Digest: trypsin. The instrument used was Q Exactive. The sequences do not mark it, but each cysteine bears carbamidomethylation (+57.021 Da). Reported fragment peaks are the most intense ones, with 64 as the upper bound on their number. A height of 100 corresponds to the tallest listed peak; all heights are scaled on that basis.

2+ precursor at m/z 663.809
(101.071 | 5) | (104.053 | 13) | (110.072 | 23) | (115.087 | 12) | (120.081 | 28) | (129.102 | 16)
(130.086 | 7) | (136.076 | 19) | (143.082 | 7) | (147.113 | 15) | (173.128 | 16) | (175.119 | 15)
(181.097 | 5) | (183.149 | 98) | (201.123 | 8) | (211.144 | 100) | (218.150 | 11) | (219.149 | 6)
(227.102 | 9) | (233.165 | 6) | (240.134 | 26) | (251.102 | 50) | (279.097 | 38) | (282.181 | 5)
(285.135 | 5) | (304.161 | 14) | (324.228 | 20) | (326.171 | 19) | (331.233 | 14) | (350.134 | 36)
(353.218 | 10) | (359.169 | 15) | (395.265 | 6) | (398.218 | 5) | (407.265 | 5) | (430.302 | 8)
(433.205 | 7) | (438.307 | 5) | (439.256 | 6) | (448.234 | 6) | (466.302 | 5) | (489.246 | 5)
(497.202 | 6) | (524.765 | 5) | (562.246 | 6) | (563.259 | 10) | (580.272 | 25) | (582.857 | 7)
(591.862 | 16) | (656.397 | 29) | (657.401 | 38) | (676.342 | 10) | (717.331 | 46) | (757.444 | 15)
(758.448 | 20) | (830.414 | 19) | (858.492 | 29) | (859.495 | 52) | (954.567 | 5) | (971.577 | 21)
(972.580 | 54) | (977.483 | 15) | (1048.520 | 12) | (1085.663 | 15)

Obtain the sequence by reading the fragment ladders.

Precursor: m/z 663.809; charge: 2+; neutral mass: 1325.603 Da.

The y series is read from the C-terminus and starts from water plus a proton (19.018):
y1 175.119: +156.101 = R
y2 304.161: +129.042 = E
y3 433.205: +129.044 = E
y4 580.272: +147.067 = F
y5 717.331: +137.059 = H
y6 830.414: +113.083 = L/I
y7 977.483: +147.069 = F
y8 1048.520: +71.037 = A
Step from the last y ion to MH+: 278.09 = tentatively D + Y, or F + M, or M + M(+15.99), order unknown

b series read N-terminus first; origin at a proton (1.007):
b2 279.097: +278.090 = tentatively D + Y, or F + M, or M + M(+15.99), order unknown
b3 350.134: +71.037 = A
b4 497.202: +147.068 = F

These steps get as far as <278.090>AFLHFEER, leaving the gaps open. L = Leu or Ile.

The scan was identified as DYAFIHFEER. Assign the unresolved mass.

- DY: calculated 278.090, observed 278.090
Peptide mass: 1325.604 Da (calculated).

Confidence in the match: 0.99
Fragment ions: 110.072 [imm(H)] | 120.081 [imm(F)] | 136.076 [imm(Y)] | 175.119 [y1] | 251.102 [a2] | 279.097 [b2] | 304.161 [y2] | 350.134 [b3] | 359.169 [y5^2] | 398.218 [internal FIH] | 433.205 [y3] | 489.246 [y7^2] | 497.202 [b4] | 524.765 [y8^2] | 580.272 [y4] | 717.331 [y5] | 830.414 [y6] | 977.483 [y7] | 1048.520 [y8]